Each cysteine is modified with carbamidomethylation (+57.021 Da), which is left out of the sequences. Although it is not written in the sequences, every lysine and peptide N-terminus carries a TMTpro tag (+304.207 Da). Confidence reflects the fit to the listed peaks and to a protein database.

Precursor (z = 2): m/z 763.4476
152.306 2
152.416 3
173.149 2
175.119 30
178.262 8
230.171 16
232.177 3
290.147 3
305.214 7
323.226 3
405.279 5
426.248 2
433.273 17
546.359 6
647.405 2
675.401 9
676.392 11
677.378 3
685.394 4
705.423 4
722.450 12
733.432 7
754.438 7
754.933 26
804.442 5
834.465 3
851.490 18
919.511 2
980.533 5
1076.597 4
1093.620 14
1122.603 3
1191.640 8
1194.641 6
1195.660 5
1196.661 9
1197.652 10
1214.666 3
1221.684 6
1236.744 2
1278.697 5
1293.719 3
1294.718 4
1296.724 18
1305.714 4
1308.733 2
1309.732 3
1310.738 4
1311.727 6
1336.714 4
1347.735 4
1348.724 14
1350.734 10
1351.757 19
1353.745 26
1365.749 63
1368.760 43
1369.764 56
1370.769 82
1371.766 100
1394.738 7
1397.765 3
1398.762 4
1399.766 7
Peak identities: y(1) at 175.119; y(2) at 290.147; tag ion at 305.214; a(1) at 405.279; y(4)(2+) at 426.248; b(1) at 433.273; b(2) at 546.359; a(3) at 647.405; b(3) at 675.401; b(6)(2+) at 676.392; internal EKD at 677.378; y(3)-NH3 at 705.423; y(3) at 722.450; precursor-H2O(2+) at 754.438; precursor-NH3(2+) at 754.933; b(4) at 804.442; y(4)-NH3 at 834.465; y(4) at 851.490; y(5) at 980.533; y(6)-NH3 at 1076.597; y(6) at 1093.620; b(5) at 1236.744
Proposed peptide: QLEEKDR
Certainty: very high
Modified residues: only the fixed ones
Theoretical neutral mass: 1524.8757 Da
Explained intensity: 25%
Cleavages seen: 6 of 6
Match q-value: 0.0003
Observed mass: 1524.881 Da

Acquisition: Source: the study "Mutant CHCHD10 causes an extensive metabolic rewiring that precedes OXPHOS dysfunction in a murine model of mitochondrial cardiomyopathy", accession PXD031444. Source species: Mus musculus. The study asks how mutant CHCHD10 drives metabolic rewiring and the mitochondrial integrated stress response in the heart before bioenergetic failure. Heart tissue from CHCHD10 knock-in mutant mice and wild-type controls was profiled by proteomics. Experimental condition: material: heart. Digestion was done with trypsin. Which instrument and fragmentation? Orbitrap Fusion Lumos and HCD.